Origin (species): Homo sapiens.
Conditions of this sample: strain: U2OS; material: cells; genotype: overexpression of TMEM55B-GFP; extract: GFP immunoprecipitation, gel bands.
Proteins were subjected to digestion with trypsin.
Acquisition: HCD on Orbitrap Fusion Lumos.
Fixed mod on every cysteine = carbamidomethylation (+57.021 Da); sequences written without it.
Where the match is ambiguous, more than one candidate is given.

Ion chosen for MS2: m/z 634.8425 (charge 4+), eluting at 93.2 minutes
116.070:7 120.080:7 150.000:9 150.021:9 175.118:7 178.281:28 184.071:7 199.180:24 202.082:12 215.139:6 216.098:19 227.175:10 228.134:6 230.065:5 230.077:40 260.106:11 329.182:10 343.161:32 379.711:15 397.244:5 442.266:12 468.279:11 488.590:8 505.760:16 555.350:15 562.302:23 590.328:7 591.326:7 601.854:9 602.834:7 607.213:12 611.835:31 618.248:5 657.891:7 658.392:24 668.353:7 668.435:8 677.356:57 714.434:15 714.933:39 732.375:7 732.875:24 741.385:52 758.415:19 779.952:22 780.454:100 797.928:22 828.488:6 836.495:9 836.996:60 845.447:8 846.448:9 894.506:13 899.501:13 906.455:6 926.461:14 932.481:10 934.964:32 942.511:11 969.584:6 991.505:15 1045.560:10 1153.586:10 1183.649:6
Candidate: LITNILGGCIQMVLGQIEDHRR [0.99]
Modifications: only the fixed ones; Formula: C108H186N34O32S2; Monoisotopic mass: 2535.3414 Da; Share of listed intensity explained: 39%; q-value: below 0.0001; Protein match: Cullin-7 (CUL7, Q14999); Position in protein: 789-810; Organism: Homo sapiens; Observed mass: 2535.341 Da
Fragment assignments: 175.118 = y1 +R; 468.279 = y3 +HR; 505.760 = y8++; 562.302 = y9++ +L; 611.835 = y10++ +V; 677.356 = y11++ +M; 741.385 = y12++ +Q; 797.928 = y13++ +I; 906.455 = y15++ +GC; 934.964 = y16++ +G; 991.505 = y17++ +L; 227.175 = b2 +LI; 442.266 = b4 +TN; 555.350 = b5 +I; 668.435 = b6 +L; 942.511 = b9 +GGC; 1183.649 = b11 +IQ; 602.834 = y10-H2O++; 668.353 = y11-H2O++; 732.375 = y12-H2O++; 732.875 = y12-NH3++; 199.180 = a2; 228.134 = internal LGG; 329.182 = internal ITN